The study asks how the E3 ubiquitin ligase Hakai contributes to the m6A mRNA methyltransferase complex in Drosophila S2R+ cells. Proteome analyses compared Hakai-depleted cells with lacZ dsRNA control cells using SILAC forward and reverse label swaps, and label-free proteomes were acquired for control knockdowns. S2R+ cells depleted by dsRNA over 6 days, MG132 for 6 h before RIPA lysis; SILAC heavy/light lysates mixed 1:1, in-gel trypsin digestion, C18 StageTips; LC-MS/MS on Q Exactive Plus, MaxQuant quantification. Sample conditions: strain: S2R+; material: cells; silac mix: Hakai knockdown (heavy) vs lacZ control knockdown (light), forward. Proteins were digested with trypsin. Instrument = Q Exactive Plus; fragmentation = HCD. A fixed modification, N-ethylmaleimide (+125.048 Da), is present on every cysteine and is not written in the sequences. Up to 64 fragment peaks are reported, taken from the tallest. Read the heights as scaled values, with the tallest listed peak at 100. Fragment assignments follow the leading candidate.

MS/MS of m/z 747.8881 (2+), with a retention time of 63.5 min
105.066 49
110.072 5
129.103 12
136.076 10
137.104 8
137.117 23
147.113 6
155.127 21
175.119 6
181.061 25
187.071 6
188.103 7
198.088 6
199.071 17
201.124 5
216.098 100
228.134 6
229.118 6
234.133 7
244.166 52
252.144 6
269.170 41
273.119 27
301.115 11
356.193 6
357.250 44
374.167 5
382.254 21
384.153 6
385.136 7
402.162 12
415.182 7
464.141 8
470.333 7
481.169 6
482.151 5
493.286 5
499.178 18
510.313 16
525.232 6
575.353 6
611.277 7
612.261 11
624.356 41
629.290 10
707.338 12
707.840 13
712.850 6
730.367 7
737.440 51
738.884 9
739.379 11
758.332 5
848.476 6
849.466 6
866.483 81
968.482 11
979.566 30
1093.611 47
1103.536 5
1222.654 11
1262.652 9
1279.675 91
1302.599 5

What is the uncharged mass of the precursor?
M = (m/z − 1.00728) × 2 = 1493.762 Da.

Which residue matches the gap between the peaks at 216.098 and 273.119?
The gap amounts to 57.021; the matching residue is glycine (G) at residue mass 57.021.

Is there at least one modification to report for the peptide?
Yes. The peptide carries the following: a heavy SILAC label on K13.

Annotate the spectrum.
155.127: y(1)
269.170: y(2)
382.254: y(3)
510.313: y(4)
624.356: y(5)
737.440: y(6)
866.483: y(7)
979.566: y(8)
1093.611: y(9)
1222.654: y(10)
1279.675: y(11)
216.098: b(2)
273.119: b(3)
402.162: b(4)
629.290: b(6)
758.332: b(7)
137.117: y(1)-H2O
252.144: y(2)-NH3
493.286: y(4)-NH3
848.476: y(7)-H2O
1262.652: y(11)-NH3
198.088: b(2)-H2O
199.071: b(2)-NH3
384.153: b(4)-H2O
385.136: b(4)-NH3
499.178: b(5)-NH3
611.277: b(6)-H2O
612.261: b(6)-NH3
188.103: a(2)
374.167: a(4)
738.884: p-H2O++
739.379: p-NH3++
187.071: int. GE
228.134: int. NL
301.115: int. GEN
356.193: int. LNQ

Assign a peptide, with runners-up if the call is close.
SQGENLELNQLNK[+8.0142]
Confidence in the match: 99%

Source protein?
Eukaryotic translation initiation factor 2A (eIF2A, Q9VNX8), residues 608 to 620.

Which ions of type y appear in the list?
y1, y2, y3, y4, y5, y6, y7, y8, y9, y10 and y11.

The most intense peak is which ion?
The ion b(2) accounts for m/z 216.098: the first 2 residues (SQ), charge 1+.